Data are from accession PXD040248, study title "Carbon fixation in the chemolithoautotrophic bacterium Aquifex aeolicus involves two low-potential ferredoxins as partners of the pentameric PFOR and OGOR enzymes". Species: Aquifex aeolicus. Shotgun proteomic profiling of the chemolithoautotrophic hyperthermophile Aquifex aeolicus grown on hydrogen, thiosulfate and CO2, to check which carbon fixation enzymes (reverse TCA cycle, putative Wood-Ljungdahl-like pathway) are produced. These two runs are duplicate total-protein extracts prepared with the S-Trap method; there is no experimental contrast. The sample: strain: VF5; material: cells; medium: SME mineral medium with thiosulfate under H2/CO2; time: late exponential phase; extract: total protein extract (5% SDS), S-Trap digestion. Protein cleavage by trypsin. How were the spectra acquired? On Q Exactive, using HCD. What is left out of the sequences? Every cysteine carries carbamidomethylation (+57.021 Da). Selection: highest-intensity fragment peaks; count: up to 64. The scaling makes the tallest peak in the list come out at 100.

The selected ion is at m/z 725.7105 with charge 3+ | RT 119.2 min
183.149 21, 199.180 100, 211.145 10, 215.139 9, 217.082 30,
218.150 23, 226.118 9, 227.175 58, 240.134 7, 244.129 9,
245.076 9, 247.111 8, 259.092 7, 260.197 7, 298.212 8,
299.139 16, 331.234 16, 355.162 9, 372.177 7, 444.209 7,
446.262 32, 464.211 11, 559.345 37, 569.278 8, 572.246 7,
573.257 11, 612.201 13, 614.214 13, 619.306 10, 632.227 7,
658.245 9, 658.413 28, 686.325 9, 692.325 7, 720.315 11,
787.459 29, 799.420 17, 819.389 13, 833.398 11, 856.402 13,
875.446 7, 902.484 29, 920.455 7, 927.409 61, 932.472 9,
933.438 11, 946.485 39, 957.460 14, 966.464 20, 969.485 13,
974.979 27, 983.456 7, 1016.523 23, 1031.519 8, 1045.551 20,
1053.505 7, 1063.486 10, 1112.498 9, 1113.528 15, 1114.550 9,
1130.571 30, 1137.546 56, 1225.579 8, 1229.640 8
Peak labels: 218.150 = y2 +AK, 331.234 = y3 +I, 446.262 = y4 +D, 559.345 = y5 +I, 658.413 = y6 +V, 787.459 = y7 +E, 902.484 = y8 +D, 1016.523 = y9 +N, 1130.571 = y10 +N, 1229.640 = y11 +V, 974.979 = y17^2, 1031.519 = y18^2 +L, 227.175 = b2 +IL, 298.212 = b3 +A, 799.420 = b7, 946.485 = b8 +F, 1045.551 = b9 +V, 966.464 = y17-NH3^2, 686.325 = b12-NH3^2, 199.180 = a2, 217.082 = internal DE-CO, 244.129 = internal KD, 245.076 = internal DE, 444.209 = internal AEKD
Candidate: ILAEKDEFVNNDEVIDIAK - 99%
Modifications: none
Calculated mass: 2174.1107 Da
Mass error: -0.5 ppm
Bonds covered: 14 of 18
From protein: Putative carboxymethylenebutenolidase (aq_1997, O67802)
Termini: one end was not made by the enzyme
Residues the ladder does not order: E4-E7, A18-K19